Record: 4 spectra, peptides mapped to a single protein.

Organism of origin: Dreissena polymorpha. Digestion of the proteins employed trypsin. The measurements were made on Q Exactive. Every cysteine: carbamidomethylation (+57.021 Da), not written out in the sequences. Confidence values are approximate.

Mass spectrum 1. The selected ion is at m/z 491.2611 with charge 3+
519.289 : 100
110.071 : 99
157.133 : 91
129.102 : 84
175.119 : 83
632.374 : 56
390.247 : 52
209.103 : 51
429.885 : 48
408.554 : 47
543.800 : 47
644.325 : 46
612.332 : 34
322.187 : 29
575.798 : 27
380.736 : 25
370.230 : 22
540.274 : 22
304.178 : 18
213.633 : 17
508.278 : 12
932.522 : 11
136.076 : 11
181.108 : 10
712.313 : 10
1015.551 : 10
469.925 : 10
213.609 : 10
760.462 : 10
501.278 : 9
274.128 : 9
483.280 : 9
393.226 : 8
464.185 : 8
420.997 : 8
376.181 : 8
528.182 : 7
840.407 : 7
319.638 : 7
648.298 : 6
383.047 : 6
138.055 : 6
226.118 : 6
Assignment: AIHAM[+15.9949]GDKIESKR (0.99)
Marked peaks:
175.119 y1
390.247 y3
519.289 y4
632.374 y5
760.462 y6
380.736 y6(2+)
932.522 y8
540.274 y9(2+)
575.798 y10(2+)
644.325 y11(2+)
429.885 y11(3+)
322.187 b3
393.226 b4
712.313 b7
840.407 b8
501.278 y4-H2O
1015.551 y9-CH4SO
508.278 y9-CH4SO(2+)
543.800 y10-CH4SO(2+)
612.332 y11-CH4SO(2+)
304.178 b3-H2O
157.133 a2
469.925 prec-CH4SO(3+)
181.108 internal-HA-CO
209.103 internal-HA
110.071 Imm-H

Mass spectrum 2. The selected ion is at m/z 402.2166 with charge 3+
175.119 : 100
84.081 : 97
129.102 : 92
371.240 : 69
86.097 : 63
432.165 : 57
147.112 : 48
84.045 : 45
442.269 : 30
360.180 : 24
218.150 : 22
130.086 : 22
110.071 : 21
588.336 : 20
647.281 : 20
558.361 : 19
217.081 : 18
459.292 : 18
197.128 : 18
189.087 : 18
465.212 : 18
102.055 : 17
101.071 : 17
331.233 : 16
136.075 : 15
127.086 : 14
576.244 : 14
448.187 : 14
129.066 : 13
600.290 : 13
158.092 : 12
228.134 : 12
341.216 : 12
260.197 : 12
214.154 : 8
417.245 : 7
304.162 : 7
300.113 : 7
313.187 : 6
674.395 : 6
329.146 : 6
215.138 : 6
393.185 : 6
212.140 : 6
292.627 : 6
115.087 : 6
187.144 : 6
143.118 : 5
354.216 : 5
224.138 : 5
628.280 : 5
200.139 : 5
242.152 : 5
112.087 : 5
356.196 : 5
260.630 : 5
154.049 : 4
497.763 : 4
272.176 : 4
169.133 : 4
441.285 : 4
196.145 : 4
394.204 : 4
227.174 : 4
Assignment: KM[+15.9949]GDQAVQLAK (0.99)
Marked peaks:
147.112 y1
218.150 y2
331.233 y3
459.292 y4
558.361 y5
448.187 b4
576.244 b5
647.281 b6
129.102 y1-H2O
130.086 y1-NH3
200.139 y2-H2O
441.285 y4-H2O
442.269 y4-NH3
212.140 b2-CH4SO
313.187 internal-QLA
341.216 internal-VQL
84.045 Imm-Q-NH3
84.081 Imm-K-NH3
86.097 Imm-L/I
101.071 Imm-Q

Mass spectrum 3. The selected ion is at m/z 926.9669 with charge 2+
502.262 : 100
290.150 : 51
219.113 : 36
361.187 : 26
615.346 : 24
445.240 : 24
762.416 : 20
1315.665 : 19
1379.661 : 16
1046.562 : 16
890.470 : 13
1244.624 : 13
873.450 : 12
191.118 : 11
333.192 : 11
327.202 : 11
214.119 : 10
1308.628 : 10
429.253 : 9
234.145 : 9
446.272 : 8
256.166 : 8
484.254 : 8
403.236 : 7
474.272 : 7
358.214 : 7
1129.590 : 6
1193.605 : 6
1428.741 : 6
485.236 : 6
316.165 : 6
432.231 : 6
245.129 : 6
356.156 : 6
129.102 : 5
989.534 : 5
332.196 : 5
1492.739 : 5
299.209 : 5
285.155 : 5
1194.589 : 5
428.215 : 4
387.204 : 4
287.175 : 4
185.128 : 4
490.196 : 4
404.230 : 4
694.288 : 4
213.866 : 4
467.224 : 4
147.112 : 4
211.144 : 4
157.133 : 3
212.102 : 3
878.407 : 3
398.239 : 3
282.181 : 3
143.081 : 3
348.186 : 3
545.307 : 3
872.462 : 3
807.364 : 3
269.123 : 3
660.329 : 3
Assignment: FAAALADM[+15.9949]GVQFIGPNSK (0.99)
Marked peaks:
147.112 y1
234.145 y2
348.186 y3
445.240 y4
502.262 y5
615.346 y6
762.416 y7
890.470 y8
989.534 y9
1046.562 y10
1193.605 y11
1308.628 y12
1379.661 y13
1492.739 y14
219.113 b2
290.150 b3
361.187 b4
474.272 b5
545.307 b6
660.329 b7
807.364 b8
129.102 y1-H2O
428.215 y4-NH3
484.254 y5-H2O
485.236 y5-NH3
872.462 y8-H2O
873.450 y8-NH3
1244.624 y12-CH4SO
1315.665 y13-CH4SO
1428.741 y14-CH4SO
191.118 a2
333.192 a4
446.272 a5
143.081 internal-AA
157.133 internal-AL-CO
185.128 internal-AL
212.102 internal-PN
214.119 internal-AAA
256.166 internal-AAL
269.123 internal-GPN
285.155 internal-GVQ
327.202 internal-AAAL
356.156 internal-GPNS

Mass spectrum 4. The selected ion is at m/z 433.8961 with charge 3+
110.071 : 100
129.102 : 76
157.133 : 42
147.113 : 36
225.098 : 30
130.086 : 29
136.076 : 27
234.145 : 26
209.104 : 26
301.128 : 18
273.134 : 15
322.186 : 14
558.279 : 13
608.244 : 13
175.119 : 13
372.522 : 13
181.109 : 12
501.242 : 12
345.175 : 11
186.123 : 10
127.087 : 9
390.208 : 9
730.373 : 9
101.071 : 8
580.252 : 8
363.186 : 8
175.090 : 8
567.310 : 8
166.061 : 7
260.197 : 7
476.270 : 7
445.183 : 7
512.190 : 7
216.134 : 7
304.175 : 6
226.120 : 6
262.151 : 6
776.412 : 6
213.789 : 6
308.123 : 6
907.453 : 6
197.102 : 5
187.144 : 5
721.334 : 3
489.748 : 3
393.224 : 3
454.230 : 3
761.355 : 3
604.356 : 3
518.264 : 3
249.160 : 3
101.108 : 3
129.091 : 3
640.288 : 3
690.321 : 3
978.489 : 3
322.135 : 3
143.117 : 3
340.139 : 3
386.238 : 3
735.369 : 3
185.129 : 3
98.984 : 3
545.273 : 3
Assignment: AIHAMGDKIESK (0.99)
Marked peaks:
147.113 y1
234.145 y2
363.186 y3
476.270 y4
776.412 y7
907.453 y8
454.230 y8(2+)
978.489 y9
489.748 y9(2+)
558.279 y10(2+)
372.522 y10(3+)
185.129 b2
322.186 b3
393.224 b4
129.102 y1-H2O
130.086 y1-NH3
216.134 y2-H2O
345.175 y3-H2O
304.175 b3-H2O
157.133 a2
181.109 internal-HA-CO
209.104 internal-HA
101.108 Imm-K
110.071 Imm-H

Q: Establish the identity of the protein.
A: Propionyl-CoA carboxylase alpha chain, mitochondrial (DPMN_138067, A0A9D4JEA1).

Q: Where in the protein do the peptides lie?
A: FAAALADMGVQFIGPNSK (123-140), AIHAMGDKIESK (141-152), AIHAMGDKIESKR (141-153), KMGDQAVQLAK (286-296).

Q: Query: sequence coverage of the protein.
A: Coverage = 42/699 residues = 6%.